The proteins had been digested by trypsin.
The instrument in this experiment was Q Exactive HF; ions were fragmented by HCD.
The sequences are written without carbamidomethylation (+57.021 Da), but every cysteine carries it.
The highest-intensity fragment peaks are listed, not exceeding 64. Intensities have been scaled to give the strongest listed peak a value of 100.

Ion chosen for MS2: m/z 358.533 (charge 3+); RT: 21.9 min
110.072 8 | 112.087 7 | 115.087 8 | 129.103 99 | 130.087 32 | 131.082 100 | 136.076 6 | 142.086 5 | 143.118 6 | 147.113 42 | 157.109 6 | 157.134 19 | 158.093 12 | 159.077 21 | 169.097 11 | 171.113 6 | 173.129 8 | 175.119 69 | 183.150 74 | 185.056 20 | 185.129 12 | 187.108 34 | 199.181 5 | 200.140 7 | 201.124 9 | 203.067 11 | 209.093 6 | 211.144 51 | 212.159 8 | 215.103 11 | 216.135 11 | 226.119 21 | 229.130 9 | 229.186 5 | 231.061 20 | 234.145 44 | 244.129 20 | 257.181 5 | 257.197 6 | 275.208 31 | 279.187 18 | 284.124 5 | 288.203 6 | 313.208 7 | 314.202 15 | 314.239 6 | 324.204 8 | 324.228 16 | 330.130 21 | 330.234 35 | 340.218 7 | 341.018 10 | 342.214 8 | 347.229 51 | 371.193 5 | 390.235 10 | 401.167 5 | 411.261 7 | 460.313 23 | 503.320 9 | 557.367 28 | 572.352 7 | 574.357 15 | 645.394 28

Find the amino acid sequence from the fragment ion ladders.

Charge 3+ and m/z 358.533 put the neutral mass of the precursor at 1072.577 Da.

y fragments, read from the C-terminus, starting with one water and one proton (19.018):
y1 147.113: +128.095 = K
y2 275.208: +128.095 = K
y3 390.235: +115.027 = D
y4 503.320: +113.085 = L/I
y5 574.357: +71.037 = A
y6 645.394: +71.037 = A
Going from the last y ion to the whole peptide (MH+): 428.19 = residues left unassigned

The b-ion series, read from the N-terminus, with a start of 1.007 (one proton):
b2 215.103: +214.096 = a gap (could be D + V, in either order)
b3 330.130: +115.027 = D

Between the cleavages of b 330.130 and y 645.394, by the precursor mass: 99.07 = V

Combined: {214.096}DVAALDKK. These steps give only the mass of each gap. Mass does not tell L from I, so L stands for either.

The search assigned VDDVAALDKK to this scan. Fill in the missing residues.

214.096 = VD (calculated 214.095)
The peptide's calculated mass is 1072.576 Da.

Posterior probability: 99%
Ion assignments:
- y1-H2O, 129.103
- y1-NH3, 130.087
- y1, 147.113
- a2, 187.108
- b2, 215.103
- y2-H2O, 257.197
- y2, 275.208
- b3, 330.130
- y3, 390.235
- y4, 503.320
- y5, 574.357
- y6, 645.394